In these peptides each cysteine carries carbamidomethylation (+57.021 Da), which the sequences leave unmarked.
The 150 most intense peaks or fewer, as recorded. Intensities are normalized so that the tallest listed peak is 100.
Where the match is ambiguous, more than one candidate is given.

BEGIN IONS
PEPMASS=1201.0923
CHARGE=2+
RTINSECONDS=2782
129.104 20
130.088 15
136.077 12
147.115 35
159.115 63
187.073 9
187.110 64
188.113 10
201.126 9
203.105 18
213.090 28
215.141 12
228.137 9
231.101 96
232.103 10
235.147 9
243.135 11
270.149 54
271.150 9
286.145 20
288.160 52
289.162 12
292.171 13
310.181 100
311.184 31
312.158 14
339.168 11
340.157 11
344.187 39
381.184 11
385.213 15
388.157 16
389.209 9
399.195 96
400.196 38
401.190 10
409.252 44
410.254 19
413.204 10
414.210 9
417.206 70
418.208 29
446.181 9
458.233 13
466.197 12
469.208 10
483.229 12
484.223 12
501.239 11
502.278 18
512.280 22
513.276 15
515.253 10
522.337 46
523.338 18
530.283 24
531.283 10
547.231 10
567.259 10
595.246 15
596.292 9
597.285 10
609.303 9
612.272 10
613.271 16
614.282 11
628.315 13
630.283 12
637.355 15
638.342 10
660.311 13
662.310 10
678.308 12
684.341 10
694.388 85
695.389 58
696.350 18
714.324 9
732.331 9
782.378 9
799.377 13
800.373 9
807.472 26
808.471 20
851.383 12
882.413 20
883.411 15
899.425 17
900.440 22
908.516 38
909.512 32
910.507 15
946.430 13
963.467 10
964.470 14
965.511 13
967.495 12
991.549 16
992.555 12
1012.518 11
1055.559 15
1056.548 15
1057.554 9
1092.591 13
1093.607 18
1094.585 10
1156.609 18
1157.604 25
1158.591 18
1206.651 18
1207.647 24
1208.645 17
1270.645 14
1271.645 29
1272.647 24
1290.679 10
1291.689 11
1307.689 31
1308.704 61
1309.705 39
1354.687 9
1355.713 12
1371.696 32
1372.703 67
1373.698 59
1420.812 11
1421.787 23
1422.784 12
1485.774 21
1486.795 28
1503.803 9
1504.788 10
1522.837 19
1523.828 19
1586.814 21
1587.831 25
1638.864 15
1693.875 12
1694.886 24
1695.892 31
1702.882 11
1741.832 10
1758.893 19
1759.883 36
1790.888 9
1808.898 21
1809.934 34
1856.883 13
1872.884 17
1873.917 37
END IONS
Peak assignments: [(129.104, "y1-H2O"), (130.088, "y1-NH3"), (136.077, "imm Y"), (147.115, "y1"), (159.115, "a2"), (187.110, "b2"), (188.113, "b2 M+1"), (270.149, "b3-H2O"), (271.150, "b3-H2O M+1"), (286.145, "internal LGD"), (288.160, "b3"), (289.162, "b3 M+1"), (292.171, "y2-H2O"), (310.181, "y2"), (311.184, "y2 M+1"), (344.187, "internal TEL"), (385.213, "internal GDIV"), (389.209, "a4"), (399.195, "b4-H2O"), (400.196, "b4-H2O M+1"), (409.252, "y3"), (410.254, "y3 M+1"), (417.206, "b4"), (418.208, "b4 M+1"), (458.233, "internal TELN"), (512.280, "b5-H2O"), (522.337, "y4"), (523.338, "y4 M+1"), (530.283, "b5"), (531.283, "b5 M+1"), (637.355, "y5"), (694.388, "y6"), (695.389, "y6 M+1"), (807.472, "y7"), (808.471, "y7 M+1"), (899.425, "b9-H2O"), (908.516, "y8"), (909.512, "y8 M+1"), (910.507, "y8 M+2"), (1012.518, "b10-H2O"), (1055.559, "y9"), (1156.609, "y10"), (1157.604, "y21^2+"), (1206.651, "y11-CH4SO"), (1207.647, "y11-CH4SO M+1"), (1208.645, "y11-CH4SO M+2"), (1270.645, "y11"), (1354.687, "y12-NH3"), (1371.696, "y12")]
Top hit: SVTELNGDTITNTM(ox)TLGDIVYK
Reliability: firm, 99%
Alternative assignments: none close
PTMs: oxidation on M14
Monoisotopic mass: 2400.1730 Da
Precursor mass error: -1.2 ppm
Intensity explained: 46%
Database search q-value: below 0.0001
Source protein: Fatty acid-binding protein, liver (Fabp1, P12710)
Species: Mus musculus
Precursor neutral mass: 2400.170 Da

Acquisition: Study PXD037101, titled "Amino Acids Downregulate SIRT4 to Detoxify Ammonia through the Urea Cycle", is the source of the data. Material from Mus musculus was analysed. The protease here was trypsin. Instrument: Orbitrap Fusion Lumos (fragmentation by HCD).